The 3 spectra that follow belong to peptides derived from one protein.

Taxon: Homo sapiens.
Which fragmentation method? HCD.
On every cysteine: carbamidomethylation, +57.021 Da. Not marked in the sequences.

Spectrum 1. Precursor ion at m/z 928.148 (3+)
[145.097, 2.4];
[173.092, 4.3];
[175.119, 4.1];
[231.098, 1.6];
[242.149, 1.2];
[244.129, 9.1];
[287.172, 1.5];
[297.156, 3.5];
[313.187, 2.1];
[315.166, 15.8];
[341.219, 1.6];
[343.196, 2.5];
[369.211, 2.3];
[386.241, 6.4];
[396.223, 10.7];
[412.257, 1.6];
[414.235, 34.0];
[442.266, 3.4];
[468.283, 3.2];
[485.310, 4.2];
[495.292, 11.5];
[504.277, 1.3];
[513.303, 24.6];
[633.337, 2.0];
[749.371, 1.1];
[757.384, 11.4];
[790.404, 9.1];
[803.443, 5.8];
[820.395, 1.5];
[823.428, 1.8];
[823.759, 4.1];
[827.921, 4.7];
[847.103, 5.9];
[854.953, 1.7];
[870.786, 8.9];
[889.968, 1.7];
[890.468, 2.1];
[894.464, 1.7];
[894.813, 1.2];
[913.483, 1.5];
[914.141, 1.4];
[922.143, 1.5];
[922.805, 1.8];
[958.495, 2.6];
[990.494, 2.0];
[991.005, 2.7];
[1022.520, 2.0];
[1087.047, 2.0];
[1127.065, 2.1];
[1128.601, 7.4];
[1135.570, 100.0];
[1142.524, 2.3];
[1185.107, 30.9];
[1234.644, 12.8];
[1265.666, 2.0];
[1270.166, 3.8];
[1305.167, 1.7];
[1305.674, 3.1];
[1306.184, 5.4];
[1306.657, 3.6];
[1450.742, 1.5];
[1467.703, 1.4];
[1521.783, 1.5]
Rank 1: TAAAVVPEQHASVAGQHPLDWLLTDR, probability 99%
Identified fragments: 175.119 = y1; 504.277 = y4; 803.443 = y6; 1128.601 = y9; 1265.666 = y10; 633.337 = y10 2+; 1450.742 = y12; 1521.783 = y13; 889.968 = y16 2+; 958.495 = y17 2+; 1022.520 = y18 2+; 1087.047 = y19 2+; 1135.570 = y20 2+; 1185.107 = y21 2+; 1234.644 = y22 2+; 1270.166 = y23 2+; 847.103 = y23 3+; 1305.674 = y24 2+; 870.786 = y24 3+; 894.464 = y25 3+; 173.092 = b2; 244.129 = b3; 315.166 = b4; 414.235 = b5; 513.303 = b6; 827.921 = b17 2+; 990.494 = b20 2+; 1127.065 = y20-NH3 2+; 297.156 = b4-H2O; 396.223 = b5-H2O; 495.292 = b6-H2O; 145.097 = a2; 287.172 = a4; 386.241 = a5; 485.310 = a6; 922.143 = precursor-H2O 3+; 242.149 = int(AAV); 313.187 = int(AAAV); 341.219 = int(AAVV); 890.468 = y16 2+ iso1; 991.005 = b20 2+ iso1; 1306.184 = y24 2+ iso1

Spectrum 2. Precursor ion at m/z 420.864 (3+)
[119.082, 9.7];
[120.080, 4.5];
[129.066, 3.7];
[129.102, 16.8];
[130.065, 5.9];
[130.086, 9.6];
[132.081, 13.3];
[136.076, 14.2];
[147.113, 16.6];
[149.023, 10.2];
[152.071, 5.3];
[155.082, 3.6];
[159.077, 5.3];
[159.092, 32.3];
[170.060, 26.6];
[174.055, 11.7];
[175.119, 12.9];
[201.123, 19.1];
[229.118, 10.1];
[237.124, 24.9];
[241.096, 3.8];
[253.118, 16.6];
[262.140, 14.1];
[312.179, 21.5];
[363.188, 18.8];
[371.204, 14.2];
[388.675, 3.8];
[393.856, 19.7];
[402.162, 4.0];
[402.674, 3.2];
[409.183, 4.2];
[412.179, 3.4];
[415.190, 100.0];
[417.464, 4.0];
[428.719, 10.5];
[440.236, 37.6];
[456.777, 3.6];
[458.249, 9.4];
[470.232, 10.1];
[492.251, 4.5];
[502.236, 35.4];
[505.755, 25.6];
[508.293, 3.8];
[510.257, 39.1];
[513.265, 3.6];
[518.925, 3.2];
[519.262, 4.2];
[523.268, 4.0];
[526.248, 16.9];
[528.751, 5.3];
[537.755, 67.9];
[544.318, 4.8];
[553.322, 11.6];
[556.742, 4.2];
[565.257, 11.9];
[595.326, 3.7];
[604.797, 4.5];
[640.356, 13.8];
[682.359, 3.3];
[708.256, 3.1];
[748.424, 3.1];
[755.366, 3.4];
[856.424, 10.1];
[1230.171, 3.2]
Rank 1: WAM[Oxidation]DTSLQHR, probability 99%
Identified fragments: 175.119 = y1; 312.179 = y2; 440.236 = y3; 553.322 = y4; 640.356 = y5; 371.204 = y6 2+; 856.424 = y7; 428.719 = y7 2+; 502.236 = y8 2+; 537.755 = y9 2+; 505.755 = y9-CH4SO 2+; 528.751 = y9-H2O 2+; 415.190 = precursor-NH3 3+; 201.123 = int(SL); 159.092 = W immonium

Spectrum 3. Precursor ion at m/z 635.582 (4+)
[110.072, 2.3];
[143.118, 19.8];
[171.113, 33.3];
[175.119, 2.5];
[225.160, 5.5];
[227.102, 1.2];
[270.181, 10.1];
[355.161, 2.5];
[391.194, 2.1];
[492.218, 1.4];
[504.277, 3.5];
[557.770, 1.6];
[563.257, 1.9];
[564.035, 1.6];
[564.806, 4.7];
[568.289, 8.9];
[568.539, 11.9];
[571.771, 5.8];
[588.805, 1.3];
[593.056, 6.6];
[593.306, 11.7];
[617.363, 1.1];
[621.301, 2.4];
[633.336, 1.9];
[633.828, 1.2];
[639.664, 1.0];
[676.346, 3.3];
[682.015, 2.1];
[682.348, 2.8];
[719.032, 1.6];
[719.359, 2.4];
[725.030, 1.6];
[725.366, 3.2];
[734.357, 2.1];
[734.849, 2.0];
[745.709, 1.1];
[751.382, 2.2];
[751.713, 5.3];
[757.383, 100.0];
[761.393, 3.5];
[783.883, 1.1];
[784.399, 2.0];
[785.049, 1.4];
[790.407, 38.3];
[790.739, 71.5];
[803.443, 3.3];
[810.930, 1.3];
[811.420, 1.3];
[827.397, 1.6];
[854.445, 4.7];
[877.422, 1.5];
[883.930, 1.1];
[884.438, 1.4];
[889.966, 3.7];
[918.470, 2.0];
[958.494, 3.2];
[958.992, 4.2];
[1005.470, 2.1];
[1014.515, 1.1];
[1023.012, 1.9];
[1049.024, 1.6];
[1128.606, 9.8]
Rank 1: AVVPEQHASVAGQHPLDWLLTDR, probability 99%
Identified fragments: 175.119 = y1; 391.194 = y3; 504.277 = y4; 617.363 = y5; 803.443 = y6; 918.470 = y7; 1128.606 = y9; 564.806 = y9 2+; 633.336 = y10 2+; 810.930 = y14 2+; 854.445 = y15 2+; 889.966 = y16 2+; 958.494 = y17 2+; 682.015 = y18 3+; 725.030 = y19 3+; 757.383 = y20 3+; 568.289 = y20 4+; 790.407 = y21 3+; 593.056 = y21 4+; 171.113 = b2; 270.181 = b3; 761.393 = b7; 811.420 = b16 2+; 143.118 = a2; 227.102 = int(PE); 355.161 = int(PEQ); 492.218 = int(PEQH); 563.257 = int(PEQHA); 110.072 = H immonium; 568.539 = y20 4+ iso1; 593.306 = y21 4+ iso1; 682.348 = y18 3+ iso1; 725.366 = y19 3+ iso1; 790.739 = y21 3+ iso1; 958.992 = y17 2+ iso1

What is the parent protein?
BMP/retinoic acid-inducible neural-specific protein 2 (BRINP2, Q9C0B6).

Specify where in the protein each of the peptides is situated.
TAAAVVPEQHASVAGQHPLDWLLTDR (37-62), AVVPEQHASVAGQHPLDWLLTDR (40-62), WAMDTSLQHR (362-371).

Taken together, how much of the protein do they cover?
covered=36; length=783 residues; coverage=5%